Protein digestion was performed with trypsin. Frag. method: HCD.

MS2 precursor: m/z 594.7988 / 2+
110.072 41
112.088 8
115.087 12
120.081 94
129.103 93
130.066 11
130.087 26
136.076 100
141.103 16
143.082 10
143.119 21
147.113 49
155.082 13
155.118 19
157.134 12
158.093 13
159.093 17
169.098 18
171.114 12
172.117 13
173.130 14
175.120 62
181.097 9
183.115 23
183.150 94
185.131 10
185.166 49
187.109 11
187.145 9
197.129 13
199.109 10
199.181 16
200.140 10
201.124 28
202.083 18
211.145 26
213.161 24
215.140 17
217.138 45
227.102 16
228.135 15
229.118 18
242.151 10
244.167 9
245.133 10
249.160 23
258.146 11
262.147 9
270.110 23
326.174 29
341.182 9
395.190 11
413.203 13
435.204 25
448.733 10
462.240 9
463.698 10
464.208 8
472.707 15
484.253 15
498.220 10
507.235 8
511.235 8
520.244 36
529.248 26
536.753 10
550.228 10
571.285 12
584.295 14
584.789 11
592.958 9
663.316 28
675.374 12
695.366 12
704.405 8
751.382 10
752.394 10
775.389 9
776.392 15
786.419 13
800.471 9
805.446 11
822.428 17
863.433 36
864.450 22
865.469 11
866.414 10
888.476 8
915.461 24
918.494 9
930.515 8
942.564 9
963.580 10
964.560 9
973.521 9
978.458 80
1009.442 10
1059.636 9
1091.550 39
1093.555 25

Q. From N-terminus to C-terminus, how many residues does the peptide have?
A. 10 residues.

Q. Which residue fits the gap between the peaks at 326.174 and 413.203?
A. The spacing of 87.029 matches serine (S), whose residue mass is 87.032.

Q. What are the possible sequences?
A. PLDSIIDMER
Certainty: 0.99
Other contenders: none

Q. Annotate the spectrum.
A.
175.120  y1 +R
435.204  y3 +ME
550.228  y4 +D
663.316  y5 +I
776.392  y6 +I
863.433  y7 +S
978.458  y8 +D
1091.550  y9 +L
211.145  b2 +PL
326.174  b3 +D
413.203  b4 +S
158.093  y1-NH3
395.190  b4-H2O
183.150  a2
112.088  imm R-NH3

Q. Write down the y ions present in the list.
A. y1, y3, y4, y5, y6, y7, y8 and y9.

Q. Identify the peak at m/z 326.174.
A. For m/z 326.174, the assignment is b3: the first 3 residues (PLD), charge 1+.

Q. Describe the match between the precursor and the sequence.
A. Theoretical m/z 594.8001; mass error -2.2 ppm.

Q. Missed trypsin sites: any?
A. No.